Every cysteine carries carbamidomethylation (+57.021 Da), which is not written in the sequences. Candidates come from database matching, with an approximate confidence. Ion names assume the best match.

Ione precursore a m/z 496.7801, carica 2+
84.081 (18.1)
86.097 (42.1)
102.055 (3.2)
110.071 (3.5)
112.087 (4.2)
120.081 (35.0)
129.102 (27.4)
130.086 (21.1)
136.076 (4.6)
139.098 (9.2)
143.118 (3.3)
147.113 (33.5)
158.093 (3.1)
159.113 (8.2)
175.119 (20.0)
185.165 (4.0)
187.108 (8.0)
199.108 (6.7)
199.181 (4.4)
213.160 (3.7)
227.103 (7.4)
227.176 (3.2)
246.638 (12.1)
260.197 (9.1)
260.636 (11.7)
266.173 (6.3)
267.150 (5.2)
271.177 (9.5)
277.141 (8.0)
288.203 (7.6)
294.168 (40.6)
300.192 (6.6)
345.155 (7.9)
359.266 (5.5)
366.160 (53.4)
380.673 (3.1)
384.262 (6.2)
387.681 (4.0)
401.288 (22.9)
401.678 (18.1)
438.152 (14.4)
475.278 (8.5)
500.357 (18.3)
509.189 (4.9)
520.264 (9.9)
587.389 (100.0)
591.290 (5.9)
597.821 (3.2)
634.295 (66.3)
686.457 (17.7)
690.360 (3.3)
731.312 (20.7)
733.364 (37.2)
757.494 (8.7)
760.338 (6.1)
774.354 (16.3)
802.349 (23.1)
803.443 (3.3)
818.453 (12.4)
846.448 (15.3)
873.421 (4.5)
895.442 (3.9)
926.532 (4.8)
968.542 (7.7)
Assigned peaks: no ion series assigned
Proposed peptide: none found
Neutral mass: 991.546 Da

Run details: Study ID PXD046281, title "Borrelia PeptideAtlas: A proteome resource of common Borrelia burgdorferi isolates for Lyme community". Derived from Borreliella burgdorferi. The sample: run type: fraction series; strain: B31-5A4; extract: total proteome, high pH reversed-phase fractionation; fraction: fraction 3.